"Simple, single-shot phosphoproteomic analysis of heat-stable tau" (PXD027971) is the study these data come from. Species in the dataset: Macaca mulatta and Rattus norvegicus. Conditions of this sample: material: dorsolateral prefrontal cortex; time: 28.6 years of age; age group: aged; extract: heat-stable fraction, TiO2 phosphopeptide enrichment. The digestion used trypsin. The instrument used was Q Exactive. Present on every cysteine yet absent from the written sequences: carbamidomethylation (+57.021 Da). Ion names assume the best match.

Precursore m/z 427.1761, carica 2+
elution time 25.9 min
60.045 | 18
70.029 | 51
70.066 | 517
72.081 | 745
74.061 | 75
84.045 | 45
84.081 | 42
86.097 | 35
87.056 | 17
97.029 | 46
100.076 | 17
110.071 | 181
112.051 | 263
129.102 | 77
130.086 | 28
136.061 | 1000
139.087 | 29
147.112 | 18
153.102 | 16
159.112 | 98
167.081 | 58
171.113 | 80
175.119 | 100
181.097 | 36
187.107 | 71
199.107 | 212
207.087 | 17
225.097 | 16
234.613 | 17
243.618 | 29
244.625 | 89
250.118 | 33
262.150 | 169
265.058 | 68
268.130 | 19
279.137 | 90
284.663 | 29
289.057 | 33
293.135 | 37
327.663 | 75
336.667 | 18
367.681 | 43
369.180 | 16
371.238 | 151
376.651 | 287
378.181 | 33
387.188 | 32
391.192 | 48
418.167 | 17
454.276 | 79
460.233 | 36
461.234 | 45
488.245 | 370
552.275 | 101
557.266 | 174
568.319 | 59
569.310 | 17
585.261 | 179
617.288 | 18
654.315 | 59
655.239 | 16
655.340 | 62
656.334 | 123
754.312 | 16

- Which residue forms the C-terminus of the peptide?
  Arginine [R].

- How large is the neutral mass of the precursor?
  852.338 Da, the result of (m/z minus 1.00728) times 2.

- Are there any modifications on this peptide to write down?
  Yes, phosphorylation on S3.

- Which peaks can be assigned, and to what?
    175.119 y1 +R
  262.150 y2 +S
  391.192 y3 +E
  488.245 y4 +P
  244.625 y4^2
  655.239 y5 +S[Phospho]
  376.651 y6^2 +P
  199.107 b2 +TP
  557.266 y5-98
  279.137 y5-98^2
  654.315 y6-98
  327.663 y6-98^2
  181.097 b2-18
  268.130 b3-98
  74.061 a1
  171.113 a2
  418.167 p-18^2
  60.045 imm. S
  70.066 imm. P
  84.045 imm. E-18

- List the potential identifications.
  {"TPS[Phospho]PESR": 0.99}